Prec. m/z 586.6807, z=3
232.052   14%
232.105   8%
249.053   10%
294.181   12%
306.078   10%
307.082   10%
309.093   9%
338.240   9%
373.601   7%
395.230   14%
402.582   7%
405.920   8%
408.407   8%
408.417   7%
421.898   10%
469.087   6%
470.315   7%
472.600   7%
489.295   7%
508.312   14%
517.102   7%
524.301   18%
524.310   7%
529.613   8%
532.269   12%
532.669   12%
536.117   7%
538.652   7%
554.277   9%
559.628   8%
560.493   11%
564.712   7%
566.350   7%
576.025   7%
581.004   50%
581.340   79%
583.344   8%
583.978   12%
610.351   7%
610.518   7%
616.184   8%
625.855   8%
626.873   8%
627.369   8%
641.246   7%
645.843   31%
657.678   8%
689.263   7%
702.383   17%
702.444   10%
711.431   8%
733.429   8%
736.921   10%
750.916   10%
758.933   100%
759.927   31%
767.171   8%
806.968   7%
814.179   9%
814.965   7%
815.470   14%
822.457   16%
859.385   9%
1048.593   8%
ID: KILIENPKQWLTFK
Estimated probability: 99%
Other contenders: none close
Mods: none | Molecular formula: C85H136N20O20 | Monoisotopic mass: 1757.0240 Da | Precursor error: -2.1 ppm | Share of listed intensity explained: 49% | Bonds covered: 9 of 13 | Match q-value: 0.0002 | Protein: N-acetyltaurine hydrolase (Pter, Q60866) | Location: 336-349 | Order taken from the database: E5-N6, P7-K8, Q9-W10, F13-K14
Fragment assignments: 294.18 [y(2) +FK], 395.23 [y(3) +T], 508.31 [y(4) +L], 822.46 [y(6) +QW], 524.30 [y(8)++ +PK], 645.84 [y(10)++ +EN], 702.38 [y(11)++ +I], 758.93 [y(12)++ +L], 815.47 [y(13)++ +I], 711.43 [b(6)], 625.86 [b(10)++], 806.97 [y(13)-NH3++], 338.24 [b(3)-NH3], 524.31 [b(9)-NH3++], 581.00 [precursor-NH3+++], 581.34 [precursor-NH3+++ 13C]

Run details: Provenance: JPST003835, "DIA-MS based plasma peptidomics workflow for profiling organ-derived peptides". The analysed material came from Mus musculus. Sample conditions: material: kidney; extract: endogenous peptide extract. Was there a digestion step? No, the peptides were measured without protease treatment. Instrument for these spectra: timsTOF HT.